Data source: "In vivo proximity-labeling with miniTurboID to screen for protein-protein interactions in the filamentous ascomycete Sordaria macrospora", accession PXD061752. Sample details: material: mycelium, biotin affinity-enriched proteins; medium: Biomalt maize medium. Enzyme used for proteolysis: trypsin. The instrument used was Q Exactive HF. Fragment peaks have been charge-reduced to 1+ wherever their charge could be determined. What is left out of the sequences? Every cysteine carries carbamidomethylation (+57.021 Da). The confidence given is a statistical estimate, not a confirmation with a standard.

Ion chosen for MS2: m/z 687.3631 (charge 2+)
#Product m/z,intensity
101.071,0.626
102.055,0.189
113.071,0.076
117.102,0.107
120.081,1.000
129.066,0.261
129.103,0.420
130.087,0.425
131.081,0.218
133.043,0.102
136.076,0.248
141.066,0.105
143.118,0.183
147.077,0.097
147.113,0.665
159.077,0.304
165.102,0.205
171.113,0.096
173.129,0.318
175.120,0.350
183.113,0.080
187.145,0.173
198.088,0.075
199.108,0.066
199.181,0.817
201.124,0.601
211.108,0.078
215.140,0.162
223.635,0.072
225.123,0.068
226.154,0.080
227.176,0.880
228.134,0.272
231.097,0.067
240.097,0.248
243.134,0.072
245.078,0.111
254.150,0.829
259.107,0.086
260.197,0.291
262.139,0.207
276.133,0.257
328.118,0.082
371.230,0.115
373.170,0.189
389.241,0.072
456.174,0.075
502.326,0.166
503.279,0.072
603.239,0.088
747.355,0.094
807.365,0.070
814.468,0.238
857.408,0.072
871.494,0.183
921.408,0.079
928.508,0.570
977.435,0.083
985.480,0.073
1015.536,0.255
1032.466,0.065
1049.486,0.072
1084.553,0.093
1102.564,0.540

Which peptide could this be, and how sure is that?
GTLSSGGPTNLEIK
Match confidence: 0.90

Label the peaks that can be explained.
- imm(E), 102.055
- y(1)-H2O, 129.103
- y(1)-NH3, 130.087
- a(2), 131.081
- b(2)-H2O, 141.066
- y(1), 147.113
- b(2), 159.077
- b(3)-H2O, 254.150
- y(2), 260.197
- y(3)-H2O, 371.230
- y(3), 389.241
- y(4), 502.326
- y(7), 814.468
- y(8), 871.494
- y(9), 928.508
- b(11), 985.480
- y(10), 1015.536
- y(11)-H2O, 1084.553
- y(11), 1102.564

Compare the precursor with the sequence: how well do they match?
Error -5.9 ppm vs. calculated m/z 687.3672.

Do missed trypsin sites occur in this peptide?
No site was missed.

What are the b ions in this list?
b2 and b11.

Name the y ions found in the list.
y1, y2, y3, y4, y7, y8, y9, y10 and y11.